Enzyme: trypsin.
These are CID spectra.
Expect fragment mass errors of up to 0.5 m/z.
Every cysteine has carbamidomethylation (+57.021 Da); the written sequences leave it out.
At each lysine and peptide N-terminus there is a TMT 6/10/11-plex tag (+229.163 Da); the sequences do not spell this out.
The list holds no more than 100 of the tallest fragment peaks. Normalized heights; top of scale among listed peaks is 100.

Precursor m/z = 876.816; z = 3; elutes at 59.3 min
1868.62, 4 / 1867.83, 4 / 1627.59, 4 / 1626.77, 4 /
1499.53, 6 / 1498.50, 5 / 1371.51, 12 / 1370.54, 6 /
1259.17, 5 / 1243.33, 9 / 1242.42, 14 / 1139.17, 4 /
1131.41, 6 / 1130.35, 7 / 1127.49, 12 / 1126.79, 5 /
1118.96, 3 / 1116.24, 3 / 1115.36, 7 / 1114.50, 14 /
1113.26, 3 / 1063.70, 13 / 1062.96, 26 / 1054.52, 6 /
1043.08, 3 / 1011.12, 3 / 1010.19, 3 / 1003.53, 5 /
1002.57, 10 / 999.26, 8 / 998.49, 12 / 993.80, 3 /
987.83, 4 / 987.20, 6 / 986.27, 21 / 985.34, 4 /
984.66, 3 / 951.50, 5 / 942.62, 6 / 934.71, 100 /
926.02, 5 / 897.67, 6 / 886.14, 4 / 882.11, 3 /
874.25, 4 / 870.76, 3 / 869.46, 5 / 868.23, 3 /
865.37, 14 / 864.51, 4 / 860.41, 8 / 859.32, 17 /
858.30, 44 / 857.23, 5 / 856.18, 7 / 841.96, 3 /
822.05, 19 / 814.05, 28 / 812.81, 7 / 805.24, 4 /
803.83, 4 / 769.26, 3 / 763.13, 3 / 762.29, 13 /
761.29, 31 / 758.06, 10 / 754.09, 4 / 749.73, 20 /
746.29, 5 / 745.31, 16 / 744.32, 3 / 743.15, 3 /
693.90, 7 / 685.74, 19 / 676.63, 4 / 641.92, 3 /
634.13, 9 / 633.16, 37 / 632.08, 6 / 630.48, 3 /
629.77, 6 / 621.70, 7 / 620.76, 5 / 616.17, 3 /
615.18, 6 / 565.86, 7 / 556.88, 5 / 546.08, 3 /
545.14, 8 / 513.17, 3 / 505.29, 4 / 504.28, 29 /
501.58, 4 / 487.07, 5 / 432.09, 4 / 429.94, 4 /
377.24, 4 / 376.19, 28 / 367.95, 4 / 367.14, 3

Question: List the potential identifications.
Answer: SDLSLIQQQQQQQLQEQK (confidence 99%)

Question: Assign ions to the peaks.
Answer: y1 at 376.19, y2 at 504.28, y3 at 633.16, y4 at 761.29, y5 at 874.25, y6 at 1002.57, y9^2 at 693.90, y10^2 at 758.06, y11^2 at 822.05, y12^2 at 886.14, y13^2 at 942.62, b2 at 432.09, b3 at 545.14, b4 at 632.08, b5 at 745.31, b6 at 858.30, b7 at 986.27, b8 at 1114.50, b9 at 1242.42, b9^2 at 621.70, b10 at 1370.54, b10^2 at 685.74, b11^2 at 749.73, b12 at 1626.77, b12^2 at 814.05, b14 at 1867.83, b14^2 at 934.71, b15^2 at 998.49, b16^2 at 1062.96, b17^2 at 1127.49, y4-NH3 at 744.32, y1 13C at 377.24, y2 13C at 505.29, b3 13C at 546.08, y3 13C at 634.13, b5 13C at 746.29, y4 13C at 762.29, b6 13C at 859.32, b7 13C at 987.20, y6 13C at 1003.53, b8 13C at 1115.36, b9 13C at 1243.33, b12 13C at 1627.59

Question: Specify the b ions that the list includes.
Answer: b2, b3, b4, b5, b6, b7, b8, b9, b10, b11, b12, b14, b15, b16 and b17.

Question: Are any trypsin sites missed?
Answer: There are none.